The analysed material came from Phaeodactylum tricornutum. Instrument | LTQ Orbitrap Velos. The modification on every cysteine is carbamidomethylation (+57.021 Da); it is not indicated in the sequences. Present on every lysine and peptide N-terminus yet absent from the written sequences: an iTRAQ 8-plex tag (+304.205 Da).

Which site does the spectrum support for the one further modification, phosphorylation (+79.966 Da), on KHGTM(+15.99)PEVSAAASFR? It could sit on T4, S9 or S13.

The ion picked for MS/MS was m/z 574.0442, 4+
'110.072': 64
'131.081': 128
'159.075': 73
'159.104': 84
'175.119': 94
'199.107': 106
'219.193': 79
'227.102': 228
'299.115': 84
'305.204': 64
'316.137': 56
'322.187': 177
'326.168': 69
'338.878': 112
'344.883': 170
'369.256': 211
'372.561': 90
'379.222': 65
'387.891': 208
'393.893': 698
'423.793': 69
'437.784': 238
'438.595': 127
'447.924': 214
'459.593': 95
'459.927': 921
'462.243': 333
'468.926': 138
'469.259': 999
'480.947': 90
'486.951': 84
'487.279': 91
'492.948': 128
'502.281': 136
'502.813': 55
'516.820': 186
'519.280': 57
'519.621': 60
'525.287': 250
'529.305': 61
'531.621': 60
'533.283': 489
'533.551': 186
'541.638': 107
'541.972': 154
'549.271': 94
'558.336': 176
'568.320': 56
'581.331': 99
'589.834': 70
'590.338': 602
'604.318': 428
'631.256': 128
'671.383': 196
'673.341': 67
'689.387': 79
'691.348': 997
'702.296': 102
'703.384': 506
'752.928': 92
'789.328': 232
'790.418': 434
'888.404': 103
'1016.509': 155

Evidence: y5++ at 316.137 and y6 at 702.296. Fits S13. Does not fit S9. When tested against b5+++ at 393.893, b5++ at 590.338 and b7++ at 703.384, the placement at S13 holds and the placement at T4 does not. Site: S13. Peptide: KHGTM(+15.99)PEVSAAAS(+79.97)FR.

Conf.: very high
Fragment annotation: 110.072 -> Imm-H; 131.081 -> internal-GT-CO; 159.075 -> internal-GT; 175.119 -> y1; 199.107 -> internal-PE-CO; 227.102 -> internal-PE; 316.137 -> y5++; 322.187 -> y2; 326.168 -> internal-PEV; 344.883 -> b4+++; 369.256 -> b1++; 393.893 -> b5+++; 437.784 -> b2++; 462.243 -> y4-H3PO4; 469.259 -> b7+++; 502.281 -> b8+++; 516.820 -> b4++; 533.283 -> y5-H3PO4; 581.331 -> b5-H2O++; 590.338 -> b5++; 604.318 -> y6-H3PO4; 631.256 -> y5; 691.348 -> y7-H3PO4; 702.296 -> y6; 703.384 -> b7++; 752.928 -> b8++; 789.328 -> y7; 790.418 -> y8-H3PO4; 888.404 -> y8; 1016.509 -> y10-H3PO4